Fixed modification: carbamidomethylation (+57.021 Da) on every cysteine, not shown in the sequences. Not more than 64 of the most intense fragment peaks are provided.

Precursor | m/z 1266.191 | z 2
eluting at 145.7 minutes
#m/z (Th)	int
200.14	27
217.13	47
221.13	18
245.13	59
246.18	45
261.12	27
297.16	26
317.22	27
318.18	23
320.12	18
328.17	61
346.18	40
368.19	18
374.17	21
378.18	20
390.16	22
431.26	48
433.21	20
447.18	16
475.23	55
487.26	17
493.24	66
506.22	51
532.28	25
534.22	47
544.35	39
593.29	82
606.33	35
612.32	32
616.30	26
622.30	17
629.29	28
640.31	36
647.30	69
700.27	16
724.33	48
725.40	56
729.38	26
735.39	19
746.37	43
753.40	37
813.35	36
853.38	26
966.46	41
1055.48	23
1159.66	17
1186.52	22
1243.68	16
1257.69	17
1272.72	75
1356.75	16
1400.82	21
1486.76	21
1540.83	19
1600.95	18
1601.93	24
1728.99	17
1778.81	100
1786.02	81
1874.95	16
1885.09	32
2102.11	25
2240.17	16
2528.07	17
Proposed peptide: DVDGFLVGGASLKPEFIEIINAKV
Estimated confidence: very strong
PTMs: none
Molecular formula: C117H187N27O35
Matched intensity: 38%
Cleavages seen: 11 of 23
Species: Sparus aurata
Residues the ladder does not order: D1-F5, G9-L12, P14-E18, K23-V24
Peak assignments:
y2	246.18
y3	317.22
GFL internal	318.18
DGF internal	320.12
PEF internal	374.17
y4	431.26
DGFL internal	433.21
PEFI internal	487.26
a5	506.22
b5	534.22
y5	544.35
PEFIE internal	616.30
b6-H2O	629.29
b6	647.30
PEFIEI internal	729.38
b7	746.37
prec-NH3++	1257.69
y11	1272.72
y12	1400.82
y16	1728.99
y17	1786.02
b18	1874.95
y18	1885.09

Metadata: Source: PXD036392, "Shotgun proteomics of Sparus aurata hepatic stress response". The sample was prepared from Sparus aurata. Recorded for this sample: material: liver; trial: net handling; time: 45 days. Proteolysis: trypsin. Measured on Q Exactive.